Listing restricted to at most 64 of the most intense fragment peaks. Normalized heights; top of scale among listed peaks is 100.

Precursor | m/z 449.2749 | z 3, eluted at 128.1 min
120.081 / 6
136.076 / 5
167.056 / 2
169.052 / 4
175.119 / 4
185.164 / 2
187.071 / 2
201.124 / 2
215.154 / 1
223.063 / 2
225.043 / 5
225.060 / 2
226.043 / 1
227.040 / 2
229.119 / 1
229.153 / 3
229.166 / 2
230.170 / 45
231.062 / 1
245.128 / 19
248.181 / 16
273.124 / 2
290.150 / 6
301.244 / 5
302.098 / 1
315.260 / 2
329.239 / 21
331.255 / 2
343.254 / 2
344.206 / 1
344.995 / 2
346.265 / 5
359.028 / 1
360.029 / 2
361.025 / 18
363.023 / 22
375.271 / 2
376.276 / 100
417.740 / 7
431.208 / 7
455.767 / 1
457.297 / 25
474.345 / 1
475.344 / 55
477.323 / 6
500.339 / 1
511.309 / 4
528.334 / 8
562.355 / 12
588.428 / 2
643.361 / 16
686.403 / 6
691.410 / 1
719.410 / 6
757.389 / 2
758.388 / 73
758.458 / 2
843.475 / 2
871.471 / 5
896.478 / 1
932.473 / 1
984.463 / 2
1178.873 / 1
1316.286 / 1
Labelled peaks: 376.28 y1; 475.34 y2; 588.43 y3; 329.24 b1; 457.30 b2; 528.33 b3; 643.36 b4; 758.39 b5; 871.47 b6; 511.31 b3-NH3; 301.24 a1; 500.34 a3; 843.48 a6; 187.07 int. AD; 201.12 int. DL-CO; 229.12 int. DL; 231.06 int. DD; 302.10 int. ADD; 230.17 cleaved tag
Likeliest peptide: [TMT6plex]-VQADDLVK[TMT6plex]
Estimated probability: 99%
Modifications: a TMT 6/10/11-plex tag on the N-terminus and a TMT 6/10/11-plex tag on K8 | Molecular formula: C54[13C]8H106N12[15N]2O18 | Error: +0.7 ppm | Intensity explained: 65% | Bonds covered: 7 of 7 | Source protein: Prolyl 3-hydroxylase 1 (P3H1, Q32P28) | Organism: Homo sapiens | Stretches of unproven order: none

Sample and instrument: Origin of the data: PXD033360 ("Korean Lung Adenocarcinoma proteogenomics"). The biological material was derived from Homo sapiens. The sample: material: lung tissue; clinical group: never-smoker lung adenocarcinoma without EGFR or ALK alteration; extract: tryptic peptides, high-pH reversed-phase fraction, global proteome; fraction: 12. Cleavage enzyme: trypsin. Spectra from Q Exactive, fragmentation method HCD.